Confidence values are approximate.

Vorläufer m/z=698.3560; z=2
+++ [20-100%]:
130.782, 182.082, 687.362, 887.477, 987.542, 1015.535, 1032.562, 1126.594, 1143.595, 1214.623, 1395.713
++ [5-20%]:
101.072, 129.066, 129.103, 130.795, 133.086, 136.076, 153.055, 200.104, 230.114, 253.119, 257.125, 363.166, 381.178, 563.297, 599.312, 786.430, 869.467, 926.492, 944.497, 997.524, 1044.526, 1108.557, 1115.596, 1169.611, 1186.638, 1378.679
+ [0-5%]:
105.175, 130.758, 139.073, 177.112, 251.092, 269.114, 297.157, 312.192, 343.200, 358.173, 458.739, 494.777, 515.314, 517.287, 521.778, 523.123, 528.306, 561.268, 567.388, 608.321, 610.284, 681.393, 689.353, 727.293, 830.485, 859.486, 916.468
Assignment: RKMVGDVTGAQAY - 0.99
Modified residues: none
Elemental formula: C59H98N18O19S
Bonds covered: 8 of 12
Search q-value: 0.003
Neutral mass: 1394.697 Da
Stretches of unproven order: R1-V4, G5-D6
Annotation: 182.082: y1 | 253.119: y2 | 381.178: y3 | 610.284: y6 | 515.314: b4 | 687.362: b6 | 786.430: b7 | 887.477: b8 | 944.497: b9 | 1015.535: b10 | 1143.595: b11 | 1214.623: b12 | 363.166: y3-H2O | 869.467: b8-H2O | 926.492: b9-H2O | 997.524: b10-H2O | 563.297: b11-H2O^2 | 599.312: b12-NH3^2 | 859.486: a8 | 987.542: a10 | 1115.596: a11 | 1186.638: a12 | 689.353: parent-H2O^2 | 1395.713: parent | 129.066: int GA | 200.104: int AQ | 230.114: int TGA | 257.125: int GAQ | 358.173: int TGAQ | 101.072: imm Q | 136.076: imm Y

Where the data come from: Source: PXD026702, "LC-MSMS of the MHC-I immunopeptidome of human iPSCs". Sample source (organism): Homo sapiens. The study profiles MHC class I-presented peptides of human induced pluripotent stem cells to find pluripotency-associated peptides that could serve as shared tumor-specific antigens. Three iPSC lines were analysed either untreated or after interferon gamma treatment to raise MHC-I levels, each in two technical injections. The experiment did not involve protease digestion of the sample. Mass spectrometer used: Q Exactive HF.